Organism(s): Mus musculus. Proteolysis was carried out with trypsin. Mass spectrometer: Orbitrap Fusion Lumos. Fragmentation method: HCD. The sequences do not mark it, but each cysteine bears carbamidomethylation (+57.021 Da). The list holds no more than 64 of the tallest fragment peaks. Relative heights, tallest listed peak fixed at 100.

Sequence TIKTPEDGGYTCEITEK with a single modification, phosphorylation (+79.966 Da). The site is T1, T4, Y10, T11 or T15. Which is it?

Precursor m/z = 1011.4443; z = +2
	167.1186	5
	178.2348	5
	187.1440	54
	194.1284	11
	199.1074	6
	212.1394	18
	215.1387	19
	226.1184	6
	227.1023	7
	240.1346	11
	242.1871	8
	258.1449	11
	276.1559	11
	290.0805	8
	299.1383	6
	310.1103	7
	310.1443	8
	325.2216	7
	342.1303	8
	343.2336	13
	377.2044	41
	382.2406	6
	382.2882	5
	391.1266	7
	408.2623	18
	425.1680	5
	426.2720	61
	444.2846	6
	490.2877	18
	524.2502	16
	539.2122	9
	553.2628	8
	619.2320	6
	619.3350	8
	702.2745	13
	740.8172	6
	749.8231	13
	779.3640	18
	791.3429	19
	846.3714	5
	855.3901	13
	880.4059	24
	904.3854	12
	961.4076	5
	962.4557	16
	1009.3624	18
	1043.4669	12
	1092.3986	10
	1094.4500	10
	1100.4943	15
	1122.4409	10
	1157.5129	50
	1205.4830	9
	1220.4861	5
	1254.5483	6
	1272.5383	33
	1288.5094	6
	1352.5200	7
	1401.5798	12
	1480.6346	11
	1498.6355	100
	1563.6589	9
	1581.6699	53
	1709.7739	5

The residue carrying it is T4: TIKT(ph)PEDGGYTCEITEK. Placement on T4 fits b2 at 215.1387 and b3 at 343.2336; placement on T1 does not. The ion evidence from y10 at 1157.5129, y11 at 1272.5383 and y13 at 1498.6355 matches a modified T4 and not a modification on Y10. y10 at 1157.5129, y11 at 1272.5383 and y13 at 1498.6355 will fit T4 but will not fit T11.

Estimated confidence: 0.99
Assigned peaks: 276.1559: y2, 377.2044: y3, 490.2877: y4, 619.3350: y5, 779.3640: y6, 880.4059: y7, 1043.4669: y8, 1100.4943: y9, 1157.5129: y10, 1272.5383: y11, 1401.5798: y12, 1498.6355: y13, 749.8231: y13++, 904.3854: y15++, 215.1387: b2, 343.2336: b3, 524.2502: b4, 702.2745: b12++, 258.1449: y2-H2O, 1254.5483: y11-H2O, 1480.6346: y13-H2O, 740.8172: y13-H2O++, 1581.6699: y14-H3PO4, 791.3429: y14-H3PO4++, 1709.7739: y15-H3PO4, 855.3901: y15-H3PO4++, 325.2216: b3-H2O, 426.2720: b4-H3PO4, 961.4076: b9-H2O, 187.1440: a2, 962.4557: precursor-H3PO4++, 199.1074: internal PE-CO, 227.1023: internal PE, 242.1871: internal IK, 290.0805: internal CE, 342.1303: internal PED, 391.1266: internal TCE, 619.2320: internal PEDGGY